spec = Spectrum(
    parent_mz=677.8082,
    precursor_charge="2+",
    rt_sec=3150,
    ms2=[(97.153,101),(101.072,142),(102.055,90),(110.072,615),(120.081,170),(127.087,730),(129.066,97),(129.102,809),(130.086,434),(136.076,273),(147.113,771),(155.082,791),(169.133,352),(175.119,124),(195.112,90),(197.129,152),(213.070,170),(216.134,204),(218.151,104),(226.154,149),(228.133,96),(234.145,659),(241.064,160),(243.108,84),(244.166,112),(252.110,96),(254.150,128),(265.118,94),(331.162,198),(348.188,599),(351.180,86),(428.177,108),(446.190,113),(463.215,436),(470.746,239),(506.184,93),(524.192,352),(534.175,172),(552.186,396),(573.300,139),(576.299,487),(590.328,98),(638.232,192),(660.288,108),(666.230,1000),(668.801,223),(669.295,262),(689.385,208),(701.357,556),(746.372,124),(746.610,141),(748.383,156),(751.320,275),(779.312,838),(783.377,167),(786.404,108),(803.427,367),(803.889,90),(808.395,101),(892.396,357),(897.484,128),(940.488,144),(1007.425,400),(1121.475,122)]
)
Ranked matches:
#1 C(+39.99)PSSHNILDNSK (0.75)
Peak annotations: 110.072 is imm. H | 129.102 is y1-H2O | 130.086 is y1-NH3 | 147.113 is y1 | 213.070 is a2 | 216.134 is y2-H2O | 228.133 is int NI | 234.145 is y2 | 241.064 is b2 | 252.110 is int HN | 331.162 is y3-NH3 | 348.188 is y3 | 446.190 is y4-NH3 | 463.215 is y4 | 470.746 is y8^2 | 524.192 is a5 | 534.175 is b5-H2O | 552.186 is b5 | 576.299 is y5 | 638.232 is a6 | 666.230 is b6 | 668.801 is p-H2O^2 | 669.295 is p-NH3^2 | 689.385 is y6 | 751.320 is a7 | 779.312 is b7 | 786.404 is y7-NH3 | 803.427 is y7 | 892.396 is b8 | 940.488 is y8 | 1007.425 is b9 | 1121.475 is b10

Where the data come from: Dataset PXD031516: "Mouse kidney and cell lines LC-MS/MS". Source organism: Mus musculus. Experimental condition: genotype: wild type. Digestion enzyme: trypsin. Fragmentation was done with HCD.